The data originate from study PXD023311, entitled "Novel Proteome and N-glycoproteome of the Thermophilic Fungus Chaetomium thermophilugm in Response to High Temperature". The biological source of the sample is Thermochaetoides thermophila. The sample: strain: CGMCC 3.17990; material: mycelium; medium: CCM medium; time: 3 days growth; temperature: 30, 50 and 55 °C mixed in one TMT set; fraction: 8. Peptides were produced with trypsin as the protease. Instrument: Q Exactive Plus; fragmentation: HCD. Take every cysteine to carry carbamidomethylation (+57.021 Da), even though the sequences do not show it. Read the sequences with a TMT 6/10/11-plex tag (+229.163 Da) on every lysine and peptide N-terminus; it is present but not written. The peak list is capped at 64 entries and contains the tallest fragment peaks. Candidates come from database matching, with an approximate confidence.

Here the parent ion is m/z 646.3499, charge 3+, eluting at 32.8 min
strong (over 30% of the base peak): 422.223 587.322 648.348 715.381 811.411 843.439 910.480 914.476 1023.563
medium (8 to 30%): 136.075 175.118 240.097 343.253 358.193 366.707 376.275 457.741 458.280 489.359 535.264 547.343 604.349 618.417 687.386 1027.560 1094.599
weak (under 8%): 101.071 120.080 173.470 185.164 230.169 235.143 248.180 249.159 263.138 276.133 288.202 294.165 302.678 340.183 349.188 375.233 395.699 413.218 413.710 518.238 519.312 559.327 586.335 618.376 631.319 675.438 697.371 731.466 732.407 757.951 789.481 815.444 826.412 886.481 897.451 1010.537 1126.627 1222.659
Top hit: IDEQQAIVYLCSLR
Probability correct: 99%
Also possible: none in contention
PTMs: only the fixed ones; Chemical formula: C82[13C]4H142N21[15N]O26S; Theoretical neutral mass: 1936.0291 Da; Mass error: -0.6 ppm; Intensity explained: 73%; Bond coverage: 13 of 13; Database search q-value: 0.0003; Protein match: Transcription factor BYE1 (CTHT_0064100, G0SEK8); Residues the ladder does not order: none
Fragment assignments: 101.071 imm. Q, 136.075 imm. Y, 175.118 y1+, 230.169 intact tag, 235.143 internal VY-CO, 263.138 internal VY, 288.202 y2+, 343.253 b1+, 375.233 y3+, 458.280 b2+, 518.238 y4-NH3+, 535.264 y4+, 559.327 a3+, 587.322 b3+, 631.319 y5-NH3+, 648.348 y5+, 687.386 a4+, 697.371 b4-H2O+, 715.381 b4+, 811.411 y6+, 815.444 a5+, 826.412 b5-NH3+, 843.439 b5+, 886.481 a6+, 897.451 b6-NH3+, 910.480 y7+, 914.476 b6+, 1010.537 b7-NH3+, 1023.563 y8+, 1027.560 b7+, 1094.599 y9+, 1126.627 b8+, 1222.659 y10+